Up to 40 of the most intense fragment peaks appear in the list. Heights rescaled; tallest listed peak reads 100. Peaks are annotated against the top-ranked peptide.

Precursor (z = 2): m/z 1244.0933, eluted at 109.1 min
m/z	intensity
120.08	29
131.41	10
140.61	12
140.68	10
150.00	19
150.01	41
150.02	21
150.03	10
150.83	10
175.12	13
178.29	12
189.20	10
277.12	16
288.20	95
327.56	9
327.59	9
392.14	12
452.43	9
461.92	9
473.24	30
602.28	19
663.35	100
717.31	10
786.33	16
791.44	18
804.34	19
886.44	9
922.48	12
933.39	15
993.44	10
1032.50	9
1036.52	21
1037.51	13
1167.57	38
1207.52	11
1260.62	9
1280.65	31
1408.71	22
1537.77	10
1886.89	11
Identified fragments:
m/z 120.08: Imm-F
m/z 175.12: y1
m/z 277.12: internal FE
m/z 288.20: y2
m/z 392.14: internal FED
m/z 473.24: b4
m/z 602.28: b5
m/z 663.35: y5
m/z 717.31: b6
m/z 786.33: b7-H2O
m/z 791.44: y6
m/z 804.34: b7
m/z 922.48: y7
m/z 933.39: b8-H2O
m/z 1036.52: y8
m/z 1167.57: y9
m/z 1207.52: b10
m/z 1280.65: y10
m/z 1408.71: y11
Suggested sequence: (pyro)-QTLFEDSFQQIMNMKPYDLR
Chance of being right: 0.99
Molecular formula: C111H167N27O34S2
Error: +4.4 ppm
Bond coverage: 13 of 19
Source protein: NEDD4-like E3 ubiquitin-protein ligase WWP2 (WWP2, O00308)
Location: 522-541
Observed mass: 2486.172 Da
Stretches of unproven order: Q1-F4, F8-Q9, P16-D18

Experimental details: The sample is from Homo sapiens. Sample conditions: strain: U2OS; material: cells; genotype: overexpression of TMEM55B-GFP; extract: GFP immunoprecipitation, gel bands. enzyme=trypsin. Precursors were fragmented using HCD; instrument: Orbitrap Fusion Lumos.